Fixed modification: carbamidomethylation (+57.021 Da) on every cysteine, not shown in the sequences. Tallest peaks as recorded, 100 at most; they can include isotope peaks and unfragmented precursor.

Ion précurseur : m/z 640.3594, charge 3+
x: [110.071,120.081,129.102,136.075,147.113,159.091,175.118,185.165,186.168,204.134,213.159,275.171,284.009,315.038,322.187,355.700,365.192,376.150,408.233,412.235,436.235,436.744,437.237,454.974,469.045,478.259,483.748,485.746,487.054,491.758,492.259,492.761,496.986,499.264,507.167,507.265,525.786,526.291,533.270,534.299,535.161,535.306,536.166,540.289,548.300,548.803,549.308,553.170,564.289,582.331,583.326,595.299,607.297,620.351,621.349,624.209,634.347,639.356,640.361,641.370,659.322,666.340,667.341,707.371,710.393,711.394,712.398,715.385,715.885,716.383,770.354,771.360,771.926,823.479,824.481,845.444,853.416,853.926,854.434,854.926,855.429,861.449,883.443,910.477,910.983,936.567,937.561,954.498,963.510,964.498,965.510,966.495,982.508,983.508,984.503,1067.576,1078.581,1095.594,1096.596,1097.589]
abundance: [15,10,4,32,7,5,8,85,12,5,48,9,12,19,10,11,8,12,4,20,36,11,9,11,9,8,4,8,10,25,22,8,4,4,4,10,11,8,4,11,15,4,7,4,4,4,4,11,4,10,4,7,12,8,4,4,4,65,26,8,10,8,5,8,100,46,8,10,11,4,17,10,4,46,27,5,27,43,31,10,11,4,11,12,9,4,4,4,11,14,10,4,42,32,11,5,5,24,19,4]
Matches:
- VLYLHNNQLLAGGLHAGK picked at isotope +1 (prob. 90%)
Calculated mass: 1917.0585 Da
Taxon: Homo sapiens
Neutral mass: 1918.056 Da (M+1 peak)
Stretches of unproven order: V1-L2, H5-Q8, A11-G12, G13-H15
Identified fragments: y1 (147.113), y2 (204.134), y3 (275.171), y6 (582.331), y8 (710.393), y8^2 (355.700), y9 (823.479), y10 (936.567), y14^2 (715.385), y15^2 (771.926), b2 (213.159), b8 (982.508), b8^2 (491.758), b9 (1095.594), b9^2 (548.300), y1-18 (129.102), b8-18 (964.498), a2 (185.165), precursor-17^3 (634.347), int. LHA (322.187), int. LHN (365.192), Imm-H (110.071), Imm-Y (136.075), a2 iso1 (186.168), b8^2 iso1 (492.259), b8^2 iso2 (492.761), b9^2 iso1 (548.803), b9^2 iso2 (549.308), y8 iso1 (711.394), y8 iso2 (712.398), y14^2 iso1 (715.885), y14^2 iso2 (716.383), y9 iso1 (824.481), b8 iso1 (983.508), b8 iso2 (984.503), b9 iso1 (1096.596)

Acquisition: Sample species: Homo sapiens. The digestion used trypsin. Fragmentation used: HCD.